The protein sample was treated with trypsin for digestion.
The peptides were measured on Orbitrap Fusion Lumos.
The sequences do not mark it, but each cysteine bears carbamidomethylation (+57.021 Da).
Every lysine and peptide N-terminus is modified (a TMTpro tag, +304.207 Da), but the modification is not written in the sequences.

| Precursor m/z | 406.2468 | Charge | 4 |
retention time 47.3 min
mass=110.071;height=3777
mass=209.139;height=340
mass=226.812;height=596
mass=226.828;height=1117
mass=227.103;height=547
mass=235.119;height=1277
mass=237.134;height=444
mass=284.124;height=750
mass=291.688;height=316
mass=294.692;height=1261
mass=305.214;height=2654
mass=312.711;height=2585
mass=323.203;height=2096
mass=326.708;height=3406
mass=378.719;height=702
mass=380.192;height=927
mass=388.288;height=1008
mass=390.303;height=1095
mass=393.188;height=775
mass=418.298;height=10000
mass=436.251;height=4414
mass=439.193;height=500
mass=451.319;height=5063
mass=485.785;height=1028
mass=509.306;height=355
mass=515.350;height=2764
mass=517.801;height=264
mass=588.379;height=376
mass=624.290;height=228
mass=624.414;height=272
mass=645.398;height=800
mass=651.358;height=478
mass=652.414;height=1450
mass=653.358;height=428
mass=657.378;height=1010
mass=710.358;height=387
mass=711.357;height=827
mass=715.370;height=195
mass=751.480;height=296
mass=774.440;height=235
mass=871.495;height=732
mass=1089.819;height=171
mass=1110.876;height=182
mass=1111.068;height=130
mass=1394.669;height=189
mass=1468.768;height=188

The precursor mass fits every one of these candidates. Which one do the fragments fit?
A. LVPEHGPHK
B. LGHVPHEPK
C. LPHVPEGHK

LPHVPEGHK, option C. Per candidate, the matched b and y ions number 5 for A, 2 for B and 15 for C.

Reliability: almost certain
Annotated peaks:
imm(H): 110.071
int HV-CO: 209.139
int PE: 227.103
int PH: 235.119
int HV: 237.134
int PEG: 284.124
y(2)^2: 294.692
whole tag: 305.214
y(3)^2: 323.203
b(3)^2: 326.708
y(4)-H2O^2: 378.719
a(1): 390.303
b(1): 418.298
y(5)^2: 436.251
y(1): 451.319
y(6)^2: 485.785
b(2): 515.350
b(7)^2: 517.801
y(2): 588.379
a(3): 624.414
y(3): 645.398
b(3): 652.414
b(4): 751.480
y(4): 774.440
y(5): 871.495